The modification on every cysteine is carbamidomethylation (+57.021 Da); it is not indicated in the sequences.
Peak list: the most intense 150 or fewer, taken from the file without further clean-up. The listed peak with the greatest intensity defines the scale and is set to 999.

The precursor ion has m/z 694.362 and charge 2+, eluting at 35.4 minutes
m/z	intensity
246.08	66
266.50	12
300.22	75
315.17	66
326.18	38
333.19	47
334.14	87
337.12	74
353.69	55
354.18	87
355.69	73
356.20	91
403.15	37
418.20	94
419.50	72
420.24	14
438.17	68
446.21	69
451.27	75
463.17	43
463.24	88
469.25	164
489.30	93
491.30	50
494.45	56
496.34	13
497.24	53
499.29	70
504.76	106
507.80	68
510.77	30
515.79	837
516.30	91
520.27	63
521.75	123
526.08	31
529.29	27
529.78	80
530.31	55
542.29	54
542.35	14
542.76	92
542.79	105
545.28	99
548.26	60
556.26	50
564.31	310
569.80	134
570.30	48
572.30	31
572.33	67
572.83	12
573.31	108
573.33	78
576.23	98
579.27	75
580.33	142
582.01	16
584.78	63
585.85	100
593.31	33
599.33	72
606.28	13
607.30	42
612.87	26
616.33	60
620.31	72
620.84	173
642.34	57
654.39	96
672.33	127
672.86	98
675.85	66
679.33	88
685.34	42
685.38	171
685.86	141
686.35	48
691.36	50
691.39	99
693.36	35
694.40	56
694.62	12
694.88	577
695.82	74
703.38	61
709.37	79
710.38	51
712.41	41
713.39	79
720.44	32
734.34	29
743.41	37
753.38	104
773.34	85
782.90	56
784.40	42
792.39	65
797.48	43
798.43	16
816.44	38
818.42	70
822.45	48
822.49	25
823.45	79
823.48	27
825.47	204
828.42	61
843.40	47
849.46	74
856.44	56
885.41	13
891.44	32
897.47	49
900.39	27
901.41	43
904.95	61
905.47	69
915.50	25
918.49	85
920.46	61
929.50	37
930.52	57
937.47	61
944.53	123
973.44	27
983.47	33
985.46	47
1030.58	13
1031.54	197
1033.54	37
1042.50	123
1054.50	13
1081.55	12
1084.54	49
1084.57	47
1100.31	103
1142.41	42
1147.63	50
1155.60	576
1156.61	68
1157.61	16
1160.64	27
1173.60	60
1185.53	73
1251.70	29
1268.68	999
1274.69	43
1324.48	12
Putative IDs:
  LDSQKHIDFALT (confidence 0.99)
Modifications: none; Cleavages seen: 8 of 11; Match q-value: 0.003; Protein: Small ribosomal subunit protein uS4z (RPS9B, Q9LXG1); Precursor neutral mass: 1386.709 Da; Cleavage: one end was not made by the enzyme
Assignments:
451.27 y4
469.25 b8^2
542.79 b9^2
548.26 y5-H2O
572.30 b5
685.38 prec-H2O^2
685.86 prec-NH3^2
691.36 b6-H2O
709.37 b6
710.38 b6+i
798.43 y7-H2O
816.44 y7
822.45 b7
920.46 b8-NH3
937.47 b8
944.53 y8
1084.54 b9
1155.60 b10
1156.61 b10+i
1157.61 b10+2i
1268.68 b11

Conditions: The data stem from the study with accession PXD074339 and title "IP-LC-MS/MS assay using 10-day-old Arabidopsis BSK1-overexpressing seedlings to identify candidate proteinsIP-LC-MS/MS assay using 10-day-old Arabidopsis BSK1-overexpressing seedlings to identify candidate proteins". The sample was sourced from Arabidopsis thaliana. Protease used: trypsin. The instrument was timsTOF Pro, and the fragmentation method was CID.